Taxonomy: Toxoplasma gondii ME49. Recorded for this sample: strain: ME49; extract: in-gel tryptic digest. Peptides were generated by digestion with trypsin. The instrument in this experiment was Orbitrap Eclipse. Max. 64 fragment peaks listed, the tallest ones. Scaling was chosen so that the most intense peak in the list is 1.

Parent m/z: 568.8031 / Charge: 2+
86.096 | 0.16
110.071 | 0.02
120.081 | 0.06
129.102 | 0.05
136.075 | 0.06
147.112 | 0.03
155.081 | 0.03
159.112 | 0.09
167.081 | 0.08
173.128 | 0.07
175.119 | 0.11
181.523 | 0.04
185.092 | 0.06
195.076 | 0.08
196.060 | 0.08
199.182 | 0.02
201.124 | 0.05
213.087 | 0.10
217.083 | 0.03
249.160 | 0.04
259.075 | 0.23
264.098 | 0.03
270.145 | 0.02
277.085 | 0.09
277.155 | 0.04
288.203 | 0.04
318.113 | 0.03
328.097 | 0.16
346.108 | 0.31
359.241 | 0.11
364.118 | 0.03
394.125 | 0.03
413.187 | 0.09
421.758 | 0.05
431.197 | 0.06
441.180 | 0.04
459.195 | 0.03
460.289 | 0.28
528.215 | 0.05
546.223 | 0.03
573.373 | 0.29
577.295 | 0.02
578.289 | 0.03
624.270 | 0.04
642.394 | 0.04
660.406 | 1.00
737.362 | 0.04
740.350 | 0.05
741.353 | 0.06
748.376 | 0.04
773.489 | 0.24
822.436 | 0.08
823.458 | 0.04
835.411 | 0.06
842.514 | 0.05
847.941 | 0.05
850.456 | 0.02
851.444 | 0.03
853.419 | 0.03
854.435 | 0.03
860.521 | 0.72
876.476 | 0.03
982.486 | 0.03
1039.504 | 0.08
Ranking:
* EM(ox)SLSLTALR | 99%
Mass error: +0.8 ppm; Intensity explained: 66%; Cleavages seen: 8 of 9; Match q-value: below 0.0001; Observed mass: 1135.592 Da; Residues whose order the peaks leave open: E1-M2
Peak annotations: {"86.096": "immonium L/I", "173.128": "int(SL-CO)", "175.119": "y1", "201.124": "int(SL)", "213.087": "b2-CH4SO", "259.075": "b2-H2O", "277.085": "b2", "288.203": "y2", "346.108": "b3-H2O", "359.241": "y3", "364.118": "b3", "421.758": "y8-H2O^2+", "459.195": "b4-H2O", "460.289": "y4", "546.223": "b5-H2O", "573.373": "y5", "642.394": "y6-H2O", "660.406": "y6", "773.489": "y7", "842.514": "y8-H2O", "860.521": "y8"}